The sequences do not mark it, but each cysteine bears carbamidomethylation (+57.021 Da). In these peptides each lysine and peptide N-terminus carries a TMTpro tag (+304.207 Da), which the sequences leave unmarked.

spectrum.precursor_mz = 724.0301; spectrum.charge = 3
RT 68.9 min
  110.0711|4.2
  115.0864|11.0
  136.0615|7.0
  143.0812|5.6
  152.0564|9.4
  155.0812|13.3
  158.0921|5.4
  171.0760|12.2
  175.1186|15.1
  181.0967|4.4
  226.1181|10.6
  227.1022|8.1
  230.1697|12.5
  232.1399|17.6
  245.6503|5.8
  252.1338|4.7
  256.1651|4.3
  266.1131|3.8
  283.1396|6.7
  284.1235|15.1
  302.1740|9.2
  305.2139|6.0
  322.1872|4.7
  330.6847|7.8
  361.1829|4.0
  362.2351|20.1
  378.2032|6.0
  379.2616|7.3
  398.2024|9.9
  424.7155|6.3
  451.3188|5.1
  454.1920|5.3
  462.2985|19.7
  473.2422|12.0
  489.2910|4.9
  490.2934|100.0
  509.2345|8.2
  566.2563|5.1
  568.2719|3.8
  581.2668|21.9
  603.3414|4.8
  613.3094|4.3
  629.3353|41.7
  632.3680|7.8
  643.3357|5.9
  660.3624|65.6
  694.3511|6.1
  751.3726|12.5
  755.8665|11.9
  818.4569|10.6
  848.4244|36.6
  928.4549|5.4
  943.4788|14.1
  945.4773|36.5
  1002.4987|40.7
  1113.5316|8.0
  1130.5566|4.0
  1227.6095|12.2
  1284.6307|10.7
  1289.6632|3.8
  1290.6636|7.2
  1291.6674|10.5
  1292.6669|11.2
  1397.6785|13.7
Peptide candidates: {"GQP(ox)GP(ox)P(ox)GPQGPPGIGYEGR": "90%"}
Mods: oxidation on P3, oxidation on P5 and oxidation on P6; Theoretical neutral mass: 2169.0775 Da; Precursor mass error: -4.2 ppm; Share of listed intensity explained: 75%; From protein: Collagen alpha-1(XVIII) chain (COL18A1, P39060); Protein positions: 1380-1398; Order not fixed by the main ion series: G15-Y16
Peak identities: 143.0812 = P(ox)G-CO internal, 155.0812 = GP internal, 158.0921 = y1-NH3, 171.0760 = P(ox)G internal, 175.1186 = y1, 181.0967 = y3 2+, 226.1181 = PQ internal, 227.1022 = P(ox)P(ox) internal, 232.1399 = y2, 252.1338 = GPP internal, 283.1396 = GPQ internal, 284.1235 = P(ox)GP(ox) internal, 305.2139 = cleaved tag, 361.1829 = y3, 362.2351 = b1, 424.7155 = y8 2+, 454.1920 = P(ox)GP(ox)P(ox)G internal, 462.2985 = a2, 473.2422 = y9 2+, 490.2934 = b2, 509.2345 = P(ox)P(ox)GPQ internal, 566.2563 = P(ox)P(ox)GPQG internal, 581.2668 = y5, 603.3414 = b3, 632.3680 = a4, 643.3357 = b4-NH3, 660.3624 = b4, 694.3511 = y6, 751.3726 = y7, 755.8665 = y15 2+, 848.4244 = y8, 928.4549 = y9-NH3, 943.4788 = b7, 945.4773 = y9, 1002.4987 = y10, 1113.5316 = y11-NH3, 1130.5566 = y11, 1227.6095 = y12, 1284.6307 = y13, 1397.6785 = y14

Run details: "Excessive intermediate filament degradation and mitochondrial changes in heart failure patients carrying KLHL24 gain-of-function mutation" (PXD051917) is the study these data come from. The specimen is from Homo sapiens. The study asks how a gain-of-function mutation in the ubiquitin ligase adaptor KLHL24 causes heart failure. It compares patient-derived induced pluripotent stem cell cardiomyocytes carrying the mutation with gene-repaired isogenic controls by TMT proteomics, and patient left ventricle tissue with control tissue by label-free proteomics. Protease: trypsin. Run on Orbitrap Exploris 480, fragmented with HCD.